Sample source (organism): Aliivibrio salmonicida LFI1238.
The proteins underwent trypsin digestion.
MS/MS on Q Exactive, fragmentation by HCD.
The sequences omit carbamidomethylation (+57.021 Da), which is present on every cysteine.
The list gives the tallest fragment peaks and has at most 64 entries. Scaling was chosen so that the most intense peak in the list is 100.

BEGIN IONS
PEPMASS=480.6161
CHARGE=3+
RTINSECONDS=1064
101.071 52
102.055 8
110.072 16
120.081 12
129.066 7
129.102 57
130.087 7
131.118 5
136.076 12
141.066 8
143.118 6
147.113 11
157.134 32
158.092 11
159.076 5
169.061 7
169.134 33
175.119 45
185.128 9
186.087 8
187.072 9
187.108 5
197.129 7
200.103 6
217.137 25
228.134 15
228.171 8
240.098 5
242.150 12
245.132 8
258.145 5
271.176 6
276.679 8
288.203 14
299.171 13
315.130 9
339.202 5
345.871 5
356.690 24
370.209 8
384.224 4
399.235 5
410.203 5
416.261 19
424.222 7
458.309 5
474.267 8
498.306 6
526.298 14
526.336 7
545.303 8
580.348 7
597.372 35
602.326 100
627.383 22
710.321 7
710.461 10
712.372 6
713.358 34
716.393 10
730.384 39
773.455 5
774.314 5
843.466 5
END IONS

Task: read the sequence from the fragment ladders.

The precursor has m/z 480.6161 and charge 3+, which gives a neutral mass of 1438.826 Da.

y ions read from the C-terminal end; the starting point is water plus a proton (19.018):
y1 175.119: +156.101 = R
y2 288.203: +113.084 = L/I
y3 416.261: +128.058 = Q
y4 545.303: +129.042 = E
y5 602.326: +57.023 = G
y6 730.384: +128.058 = Q
y7 843.466: +113.082 = L/I
Step from the final y ion to the whole peptide (MH+): 596.37 = a gap (residues unknown)

b series from the N-terminal end, starting value H+ (1.007):
b2 228.171: +227.164 = a gap (could be K + V, in either order)
b(n) 526.336: +298.165 = a gap (residues unknown)
b(n) 597.372: +71.036 = A
b(n) 710.461: +113.089 = L/I

So far the sequence reads <227.164><298.165>ALQGEQLR, with masses in place of the unread parts. Read L as L or I.

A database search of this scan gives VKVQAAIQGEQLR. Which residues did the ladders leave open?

227.164: VK, 227.163 by calculation
298.165: VQA, 298.164 by calculation
Whole peptide: calculated 1438.826 Da, measured 1438.826.

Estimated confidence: 0.98
Peak labels:
m/z 101.071: Q immonium
m/z 102.055: E immonium
m/z 157.134: internal-AI-CO
m/z 158.092: y1-NH3
m/z 159.076: internal-GE-CO
m/z 169.061: internal-GE-H2O
m/z 175.119: y1
m/z 185.128: internal-AI
m/z 186.087: internal-QG
m/z 187.072: internal-GE
m/z 200.103: internal-QA
m/z 228.134: internal-VQ
m/z 228.171: b2
m/z 242.150: internal-IQ
m/z 271.176: y2-NH3
m/z 288.203: y2
m/z 299.171: internal-VQA
m/z 315.130: internal-QGE
m/z 356.690: y6-H2O²⁺
m/z 370.209: internal-VQAA
m/z 384.224: internal-QAAI
m/z 399.235: y3-NH3
m/z 416.261: y3
m/z 526.336: b5
m/z 545.303: y4
m/z 580.348: b6-NH3
m/z 597.372: b6
m/z 602.326: y5
m/z 710.461: b7
m/z 712.372: y6-H2O
m/z 713.358: y6-NH3
m/z 730.384: y6
m/z 843.466: y7